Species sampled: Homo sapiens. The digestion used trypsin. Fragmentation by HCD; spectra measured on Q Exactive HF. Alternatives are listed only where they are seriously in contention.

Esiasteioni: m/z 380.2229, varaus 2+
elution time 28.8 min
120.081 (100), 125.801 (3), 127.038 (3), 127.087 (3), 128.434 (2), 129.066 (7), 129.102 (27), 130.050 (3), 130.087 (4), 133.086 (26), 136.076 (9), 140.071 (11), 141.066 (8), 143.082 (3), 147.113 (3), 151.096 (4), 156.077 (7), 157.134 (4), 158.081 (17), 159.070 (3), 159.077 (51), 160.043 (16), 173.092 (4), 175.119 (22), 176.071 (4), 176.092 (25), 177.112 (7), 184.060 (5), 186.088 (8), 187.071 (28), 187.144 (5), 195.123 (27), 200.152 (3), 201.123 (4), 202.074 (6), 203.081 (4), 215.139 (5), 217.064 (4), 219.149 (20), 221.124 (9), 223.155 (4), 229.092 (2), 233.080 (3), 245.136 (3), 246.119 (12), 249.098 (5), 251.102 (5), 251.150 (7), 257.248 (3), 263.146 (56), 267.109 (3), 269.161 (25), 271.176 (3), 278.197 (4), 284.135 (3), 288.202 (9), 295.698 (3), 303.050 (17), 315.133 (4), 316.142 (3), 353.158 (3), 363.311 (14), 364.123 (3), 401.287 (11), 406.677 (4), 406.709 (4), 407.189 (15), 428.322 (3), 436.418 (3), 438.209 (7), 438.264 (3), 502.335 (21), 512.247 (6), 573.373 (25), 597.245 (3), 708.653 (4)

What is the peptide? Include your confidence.
DAATILR - 98%

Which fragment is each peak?
175.12 y1, 288.20 y2, 401.29 y3, 502.34 y4, 573.37 y5, 187.07 b2, 271.18 y2-NH3, 159.08 a2

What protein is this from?
T-complex protein 1 subunit theta (CCT8, P50990), residues 68 to 74.